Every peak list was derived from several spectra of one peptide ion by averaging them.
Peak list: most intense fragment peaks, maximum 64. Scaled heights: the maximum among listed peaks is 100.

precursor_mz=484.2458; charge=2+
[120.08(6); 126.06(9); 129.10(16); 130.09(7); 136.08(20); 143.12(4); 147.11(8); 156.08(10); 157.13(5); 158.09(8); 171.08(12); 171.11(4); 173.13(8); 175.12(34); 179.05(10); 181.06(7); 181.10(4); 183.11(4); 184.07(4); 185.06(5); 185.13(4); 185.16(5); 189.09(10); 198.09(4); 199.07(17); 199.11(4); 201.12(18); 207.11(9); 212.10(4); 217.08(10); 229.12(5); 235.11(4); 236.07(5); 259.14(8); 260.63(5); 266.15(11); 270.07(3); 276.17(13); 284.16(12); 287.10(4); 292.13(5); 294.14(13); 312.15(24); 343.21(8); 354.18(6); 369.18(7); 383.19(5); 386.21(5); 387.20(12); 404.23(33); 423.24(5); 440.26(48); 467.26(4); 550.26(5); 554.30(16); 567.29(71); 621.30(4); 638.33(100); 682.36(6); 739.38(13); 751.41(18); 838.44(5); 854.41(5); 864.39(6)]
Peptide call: ESIAYQTR (secure, 99%)
Chemical formula: C41H66N12O15
Protein: Glycerol kinase (glpK, P0A6F3)
Location: 383-390
Organism: Escherichia coli
What each peak is: 136.08 = imm(Y), 157.13 = internal IA-CO, 158.09 = y1-NH3, 173.13 = internal SI-CO, 175.12 = y1, 183.11 = internal SI-H2O, 185.13 = internal IA, 189.09 = a2, 199.07 = b2-H2O, 201.12 = internal SI, 207.11 = internal AY-CO, 217.08 = b2, 235.11 = internal AY, 259.14 = y2-NH3, 276.17 = y2, 292.13 = internal YQ, 312.15 = b3-H2O, 383.19 = b4-H2O, 386.21 = y3-H2O, 387.20 = y3-NH3, 404.23 = y3, 550.26 = y4-NH3, 567.29 = y4, 621.30 = y5-NH3, 638.33 = y5, 751.41 = y6, 838.44 = y7

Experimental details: Species of origin: Escherichia coli. Tandem mass spectra were obtained by HCD.